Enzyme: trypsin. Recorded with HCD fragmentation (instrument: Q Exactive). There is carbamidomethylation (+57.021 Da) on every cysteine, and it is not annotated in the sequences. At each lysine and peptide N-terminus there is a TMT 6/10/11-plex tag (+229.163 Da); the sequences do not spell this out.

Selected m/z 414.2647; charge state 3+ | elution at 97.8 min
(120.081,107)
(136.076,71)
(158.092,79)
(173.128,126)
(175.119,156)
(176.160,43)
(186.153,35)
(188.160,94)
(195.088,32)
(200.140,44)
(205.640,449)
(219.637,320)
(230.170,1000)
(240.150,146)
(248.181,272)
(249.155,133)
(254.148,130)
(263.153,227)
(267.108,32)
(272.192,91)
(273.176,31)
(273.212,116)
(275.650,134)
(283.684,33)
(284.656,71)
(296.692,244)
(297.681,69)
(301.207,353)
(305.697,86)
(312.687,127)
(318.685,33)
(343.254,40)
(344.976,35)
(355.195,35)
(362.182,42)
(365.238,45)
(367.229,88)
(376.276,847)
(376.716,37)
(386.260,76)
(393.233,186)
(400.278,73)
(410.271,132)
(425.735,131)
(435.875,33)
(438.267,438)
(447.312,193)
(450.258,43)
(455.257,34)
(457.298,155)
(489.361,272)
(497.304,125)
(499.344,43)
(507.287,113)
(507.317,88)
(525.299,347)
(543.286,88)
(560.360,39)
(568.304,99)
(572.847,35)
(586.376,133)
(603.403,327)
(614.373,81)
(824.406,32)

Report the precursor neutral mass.
(m/z − 1.00728) × 3 = 1239.772 Da.

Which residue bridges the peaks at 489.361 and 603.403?
For a gap of 114.042, the match is asparagine (N), with residue mass 114.043.

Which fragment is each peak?
376.276 -> y(1) +K | 489.361 -> y(2) +L | 603.403 -> y(3) +N | 301.207 -> b(1) +A | 438.267 -> b(2) +H | 219.637 -> b(2)++ | 525.299 -> b(3) +S | 263.153 -> b(3)++ | 376.716 -> b(5)++ +IN | 586.376 -> y(3)-NH3 | 507.287 -> b(3)-H2O | 254.148 -> b(3)-H2O++ | 273.212 -> a(1) | 410.271 -> a(2) | 497.304 -> a(3) | 230.170 -> cleaved tag

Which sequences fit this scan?
AHSINLK
Certainty: probable

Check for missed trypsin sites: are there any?
No.

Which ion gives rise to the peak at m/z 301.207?
Identity of m/z 301.207: b(1) - the first residue (A), charge 1+.

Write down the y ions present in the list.
y1, y2 and y3.

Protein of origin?
Guanine nucleotide exchange factor VAV3 (VAV3, Q9UKW4), residues 52 to 58.